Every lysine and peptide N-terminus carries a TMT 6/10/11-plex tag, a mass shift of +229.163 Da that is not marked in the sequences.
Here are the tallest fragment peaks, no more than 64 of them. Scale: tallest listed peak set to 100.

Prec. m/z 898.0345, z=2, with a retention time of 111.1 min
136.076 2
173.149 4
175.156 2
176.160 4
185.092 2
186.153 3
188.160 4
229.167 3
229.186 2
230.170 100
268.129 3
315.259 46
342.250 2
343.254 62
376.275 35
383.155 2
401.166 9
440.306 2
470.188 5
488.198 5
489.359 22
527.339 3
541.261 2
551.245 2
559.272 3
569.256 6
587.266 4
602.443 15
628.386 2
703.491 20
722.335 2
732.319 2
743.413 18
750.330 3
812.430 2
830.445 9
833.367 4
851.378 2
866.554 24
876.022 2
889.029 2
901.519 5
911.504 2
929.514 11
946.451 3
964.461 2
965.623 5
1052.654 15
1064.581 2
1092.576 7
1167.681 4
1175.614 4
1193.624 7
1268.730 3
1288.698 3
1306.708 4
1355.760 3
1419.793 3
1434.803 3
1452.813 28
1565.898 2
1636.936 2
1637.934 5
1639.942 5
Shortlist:
* LPSTDSVYTLLK (confidence 0.99)
Molecular formula: C77[13C]8H141N15[15N]2O24; Precursor mass error: +0.0 ppm; Share of listed intensity explained: 86%; Source protein: BcDNA.GH08860 (Tps1, Q9Y119); Location: 755-766; Protein's organism: Drosophila melanogaster; Neutral mass: 1794.054 Da; Residues whose order the peaks leave open: none
Assignments:
  230.170 intact tag
  343.254 b1
  315.259 a1
  376.275 y1
  1452.813 y11
  866.554 y5
  489.359 y2
  703.491 y4
  743.413 b5
  1052.654 y7
  602.443 y3
  929.514 b7
  830.445 b6
  401.166 PSTD internal
  1092.576 b8
  1193.624 b9
  965.623 y6
  901.519 a7
  488.198 PSTDS internal
  1306.708 b10
  1167.681 y8
  587.266 PSTDSV internal
  1175.614 b9-H2O
  527.339 b3
  1419.793 b11
  1288.698 b10-H2O
  1434.803 y11-H2O
  1355.760 y10
  1268.730 y9
  889.029 prec-H2O++
  185.092 PS internal
  1064.581 a8
  812.430 b6-H2O
  628.386 b4
  911.504 b7-H2O
  440.306 b2
  136.076 imm(Y)

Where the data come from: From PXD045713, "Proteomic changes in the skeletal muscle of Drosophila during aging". The sample was obtained from Drosophila melanogaster. Peptides were produced with trypsin as the protease. Mass spectrometer Orbitrap Fusion, fragmentation HCD.